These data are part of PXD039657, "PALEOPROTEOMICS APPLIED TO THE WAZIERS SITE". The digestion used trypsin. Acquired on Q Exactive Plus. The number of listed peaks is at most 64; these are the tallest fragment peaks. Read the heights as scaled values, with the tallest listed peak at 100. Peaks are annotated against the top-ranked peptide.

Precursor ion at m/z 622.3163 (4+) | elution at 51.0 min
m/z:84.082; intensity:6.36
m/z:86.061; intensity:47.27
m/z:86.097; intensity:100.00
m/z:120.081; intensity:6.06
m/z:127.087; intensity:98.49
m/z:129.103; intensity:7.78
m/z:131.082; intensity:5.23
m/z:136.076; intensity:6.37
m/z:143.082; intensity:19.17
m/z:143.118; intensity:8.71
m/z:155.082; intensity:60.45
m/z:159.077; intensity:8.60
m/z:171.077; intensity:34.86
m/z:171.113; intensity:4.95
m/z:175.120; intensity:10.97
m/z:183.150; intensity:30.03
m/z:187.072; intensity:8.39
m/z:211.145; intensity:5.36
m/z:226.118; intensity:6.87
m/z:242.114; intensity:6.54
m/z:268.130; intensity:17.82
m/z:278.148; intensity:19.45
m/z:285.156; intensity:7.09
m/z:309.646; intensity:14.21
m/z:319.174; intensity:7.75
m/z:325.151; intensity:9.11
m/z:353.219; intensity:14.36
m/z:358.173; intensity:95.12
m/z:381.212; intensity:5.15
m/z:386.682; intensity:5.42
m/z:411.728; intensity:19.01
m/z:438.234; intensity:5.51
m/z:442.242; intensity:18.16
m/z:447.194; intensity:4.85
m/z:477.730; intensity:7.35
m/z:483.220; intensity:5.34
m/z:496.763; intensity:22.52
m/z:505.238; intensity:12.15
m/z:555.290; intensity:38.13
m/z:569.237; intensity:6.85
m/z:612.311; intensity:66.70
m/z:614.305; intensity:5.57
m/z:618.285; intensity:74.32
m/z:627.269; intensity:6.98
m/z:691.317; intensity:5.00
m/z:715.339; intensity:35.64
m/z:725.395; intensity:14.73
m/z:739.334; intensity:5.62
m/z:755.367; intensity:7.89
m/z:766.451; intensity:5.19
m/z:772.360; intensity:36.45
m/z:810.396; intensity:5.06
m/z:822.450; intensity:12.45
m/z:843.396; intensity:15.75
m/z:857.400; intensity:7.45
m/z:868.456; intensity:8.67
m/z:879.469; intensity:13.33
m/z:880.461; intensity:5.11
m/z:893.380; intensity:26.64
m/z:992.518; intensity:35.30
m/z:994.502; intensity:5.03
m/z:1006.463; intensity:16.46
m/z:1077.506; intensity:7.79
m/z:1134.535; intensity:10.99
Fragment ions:
175.120: y1 +R
442.242: y4 +P(+15.99)GP
555.290: y5 +P(+15.99)
278.148: y5²⁺
612.311: y6 +G
725.395: y7 +I
822.450: y8 +P
411.728: y8²⁺
879.469: y9 +G
992.518: y10 +P(+15.99)
496.763: y10²⁺
155.082: b2 +GP
268.130: b3 +P(+15.99)
325.151: b4 +G
483.220: b6 +SA
627.269: b8 +GS
691.317: b16²⁺
127.087: a2
131.082: internal-SA-CO
143.082: internal-P(+15.99)G-CO
143.118: internal-GL-CO
159.077: internal-SA
171.077: internal-P(+15.99)G
171.113: internal-GL
183.150: internal-PI-CO
211.145: internal-PI
285.156: internal-GLN
358.173: internal-GKDG
381.212: internal-LP(+15.99)GP
438.234: internal-P(+15.99)GPIG
84.082: imm. K-NH3
86.097: imm. L/I
Peptide call: GPP(+15.99)GSAGSP(+15.99)GKDGLNGLP(+15.99)GPIGP(+15.99)P(+15.99)GPR (confidence 60%) / other (confidence 40%)
Measured neutral mass: 2485.236 Da